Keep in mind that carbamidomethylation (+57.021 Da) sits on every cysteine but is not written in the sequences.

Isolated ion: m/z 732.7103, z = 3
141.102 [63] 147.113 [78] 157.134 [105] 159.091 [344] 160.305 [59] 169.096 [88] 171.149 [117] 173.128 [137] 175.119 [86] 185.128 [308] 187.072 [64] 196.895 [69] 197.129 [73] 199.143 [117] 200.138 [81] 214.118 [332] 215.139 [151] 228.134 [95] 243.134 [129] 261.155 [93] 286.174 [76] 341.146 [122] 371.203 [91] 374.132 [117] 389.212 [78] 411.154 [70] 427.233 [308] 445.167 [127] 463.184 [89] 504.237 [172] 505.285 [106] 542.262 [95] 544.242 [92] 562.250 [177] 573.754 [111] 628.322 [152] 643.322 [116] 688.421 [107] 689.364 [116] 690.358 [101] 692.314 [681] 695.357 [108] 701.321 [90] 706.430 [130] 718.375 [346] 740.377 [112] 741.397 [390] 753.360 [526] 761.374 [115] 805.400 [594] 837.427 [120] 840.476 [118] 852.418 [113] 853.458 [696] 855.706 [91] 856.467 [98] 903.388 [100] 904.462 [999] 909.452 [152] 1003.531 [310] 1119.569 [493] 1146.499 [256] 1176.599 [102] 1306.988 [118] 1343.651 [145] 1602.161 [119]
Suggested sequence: IAVIHTAM(+15.99)PAGDVWTIDQNK
ID confidence: 0.99
Alternatives: none in contention
Modifications: oxidation on M8 | Molecular formula: C97H154N26O30S | Error: +2.1 ppm | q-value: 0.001 | From protein: Type IV fimbrial subunit (pilA, D3K481) | Residues whose order the peaks leave open: I1-A2, V3-A7, P9-D12, T15-I16
Matched peaks: 147.11 (y_1), 157.13 (a_2), 159.09 (immonium W), 185.13 (b_2), 261.16 (y_2), 341.15 (int(PAGD)), 371.20 (y_3-H2O), 389.21 (y_3), 427.23 (b_8^2), 504.24 (y_4), 688.42 (b_7-H2O), 706.43 (b_7), 718.38 (y_6), 853.46 (b_8), 904.46 (y_7), 1003.53 (y_8), 1343.65 (y_12)

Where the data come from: Proteolysis was carried out with trypsin. How were the ions fragmented? By HCD.